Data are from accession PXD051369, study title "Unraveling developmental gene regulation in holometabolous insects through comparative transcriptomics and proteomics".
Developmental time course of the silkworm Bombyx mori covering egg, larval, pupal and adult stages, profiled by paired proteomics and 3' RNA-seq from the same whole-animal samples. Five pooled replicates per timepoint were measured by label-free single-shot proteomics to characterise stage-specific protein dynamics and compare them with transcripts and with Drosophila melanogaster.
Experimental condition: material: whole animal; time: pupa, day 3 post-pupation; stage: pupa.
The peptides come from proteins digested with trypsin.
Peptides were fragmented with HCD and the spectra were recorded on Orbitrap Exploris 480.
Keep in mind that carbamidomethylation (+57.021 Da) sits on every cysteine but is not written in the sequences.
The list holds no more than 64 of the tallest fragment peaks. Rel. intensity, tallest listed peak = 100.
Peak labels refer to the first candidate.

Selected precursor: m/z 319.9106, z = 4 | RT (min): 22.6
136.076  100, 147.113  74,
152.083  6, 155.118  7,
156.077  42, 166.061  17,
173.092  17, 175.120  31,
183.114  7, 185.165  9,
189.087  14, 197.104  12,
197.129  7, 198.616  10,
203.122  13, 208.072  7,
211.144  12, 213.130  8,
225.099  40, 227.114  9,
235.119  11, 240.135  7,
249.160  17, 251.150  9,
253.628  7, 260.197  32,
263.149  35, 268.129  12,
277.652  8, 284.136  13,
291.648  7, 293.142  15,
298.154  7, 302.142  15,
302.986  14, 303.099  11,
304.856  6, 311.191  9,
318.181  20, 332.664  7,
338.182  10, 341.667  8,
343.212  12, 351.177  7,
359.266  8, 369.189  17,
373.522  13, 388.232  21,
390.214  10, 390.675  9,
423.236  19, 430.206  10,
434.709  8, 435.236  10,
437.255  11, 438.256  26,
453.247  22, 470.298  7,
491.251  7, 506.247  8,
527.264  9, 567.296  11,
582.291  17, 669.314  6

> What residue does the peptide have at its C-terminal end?
Residue: histidine (H).

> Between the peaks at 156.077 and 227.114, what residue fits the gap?
The distance between the peaks is 71.037, which fits the residue mass of alanine (A), 71.037.

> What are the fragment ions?
  136.076 imm(Y)
  156.077 y1
  227.114 y2
  253.628 y5++
  298.154 y3
  338.182 internal SHL
  351.177 y4-H2O
  369.189 y4
  373.522 y10+++
  390.675 y7-NH3++
  434.709 y8++
  491.251 y9++
  506.247 y5
  669.314 y6

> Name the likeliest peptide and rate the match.
ASHLAQYHAAAH [confident, 99%]